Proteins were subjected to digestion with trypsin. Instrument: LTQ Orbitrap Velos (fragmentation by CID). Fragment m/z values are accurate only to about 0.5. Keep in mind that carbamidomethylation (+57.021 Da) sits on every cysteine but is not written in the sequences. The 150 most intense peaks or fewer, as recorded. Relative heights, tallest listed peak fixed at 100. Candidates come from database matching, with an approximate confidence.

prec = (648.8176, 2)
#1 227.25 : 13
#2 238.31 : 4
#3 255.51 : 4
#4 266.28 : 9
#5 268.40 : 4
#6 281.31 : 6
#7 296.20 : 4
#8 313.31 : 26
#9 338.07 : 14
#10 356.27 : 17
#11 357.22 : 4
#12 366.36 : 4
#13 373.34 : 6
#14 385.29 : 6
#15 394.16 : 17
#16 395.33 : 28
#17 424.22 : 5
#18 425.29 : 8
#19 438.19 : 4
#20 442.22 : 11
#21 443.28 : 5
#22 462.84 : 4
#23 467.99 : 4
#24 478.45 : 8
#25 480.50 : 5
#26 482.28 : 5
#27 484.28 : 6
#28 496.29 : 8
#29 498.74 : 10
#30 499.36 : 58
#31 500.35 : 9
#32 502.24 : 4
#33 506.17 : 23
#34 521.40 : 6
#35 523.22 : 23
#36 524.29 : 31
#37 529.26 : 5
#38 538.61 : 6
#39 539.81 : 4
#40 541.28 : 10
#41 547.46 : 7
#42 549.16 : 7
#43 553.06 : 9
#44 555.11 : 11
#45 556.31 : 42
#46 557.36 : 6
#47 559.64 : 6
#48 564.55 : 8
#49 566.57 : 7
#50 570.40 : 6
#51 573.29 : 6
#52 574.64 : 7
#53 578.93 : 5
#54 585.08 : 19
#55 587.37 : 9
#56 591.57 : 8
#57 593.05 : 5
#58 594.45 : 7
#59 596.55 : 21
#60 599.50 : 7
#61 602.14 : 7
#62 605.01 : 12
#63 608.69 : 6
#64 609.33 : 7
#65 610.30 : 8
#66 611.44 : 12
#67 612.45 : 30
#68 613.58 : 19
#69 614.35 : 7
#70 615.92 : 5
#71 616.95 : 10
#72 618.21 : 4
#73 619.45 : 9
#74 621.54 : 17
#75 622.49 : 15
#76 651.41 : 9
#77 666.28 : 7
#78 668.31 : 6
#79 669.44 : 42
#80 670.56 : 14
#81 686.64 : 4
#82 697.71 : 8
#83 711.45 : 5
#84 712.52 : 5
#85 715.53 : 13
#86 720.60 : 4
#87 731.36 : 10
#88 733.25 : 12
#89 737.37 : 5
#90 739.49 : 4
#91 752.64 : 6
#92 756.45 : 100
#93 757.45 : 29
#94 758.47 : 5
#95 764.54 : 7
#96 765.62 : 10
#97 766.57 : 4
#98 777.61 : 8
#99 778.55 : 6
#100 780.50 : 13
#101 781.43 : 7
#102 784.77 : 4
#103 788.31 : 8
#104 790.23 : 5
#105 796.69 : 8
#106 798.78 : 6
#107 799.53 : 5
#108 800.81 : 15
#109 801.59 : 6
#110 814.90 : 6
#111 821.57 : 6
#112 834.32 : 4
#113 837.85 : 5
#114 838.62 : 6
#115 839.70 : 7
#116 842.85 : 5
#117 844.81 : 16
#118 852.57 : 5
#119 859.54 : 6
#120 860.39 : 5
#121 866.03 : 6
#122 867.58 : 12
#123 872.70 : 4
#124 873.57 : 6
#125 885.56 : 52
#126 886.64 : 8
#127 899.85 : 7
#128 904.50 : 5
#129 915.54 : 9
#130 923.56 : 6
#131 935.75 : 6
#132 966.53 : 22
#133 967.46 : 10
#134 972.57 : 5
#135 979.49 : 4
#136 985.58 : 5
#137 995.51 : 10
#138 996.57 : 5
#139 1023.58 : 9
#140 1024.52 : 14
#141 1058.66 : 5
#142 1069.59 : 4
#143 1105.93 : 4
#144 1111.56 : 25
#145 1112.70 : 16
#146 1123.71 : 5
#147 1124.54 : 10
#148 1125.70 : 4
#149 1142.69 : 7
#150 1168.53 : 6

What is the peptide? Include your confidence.
QGPEESGLGEGTK[+8.0142] [high]

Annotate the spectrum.
b3-17 (266.28), y3 (313.31), b4-17 (395.33), y4-17 (425.29), y4 (442.22), y5-17 (482.28), y5 (499.36), y5 13C (500.35), b5-18 (523.22), b5-17 (524.29), b5 (541.28), y11^2+ (556.31), y12^2+ (585.08), y6-18 (594.45), b6-18 (610.30), y6 (612.45), y7-18 (651.41), b7-17 (668.31), y7 (669.44), y7 13C (670.56), y8-17 (739.49), y8 (756.45), y8 13C (757.45), b8-18 (780.50), y9 (885.56), y9 13C (886.64), b10-18 (966.53), b11-18 (1023.58), b11-17 (1024.52), y11 (1111.56), y11 13C (1112.70), b12-18 (1124.54), b12-18 13C (1125.70)

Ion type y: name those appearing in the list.
y3, y4, y5, y6, y7, y8, y9, y11 and y12.

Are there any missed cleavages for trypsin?
No missed cleavages.

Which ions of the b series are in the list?
b5.

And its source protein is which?
Unconventional myosin-XVIIIa (Myo18a, Q9JMH9), residues 731 to 743.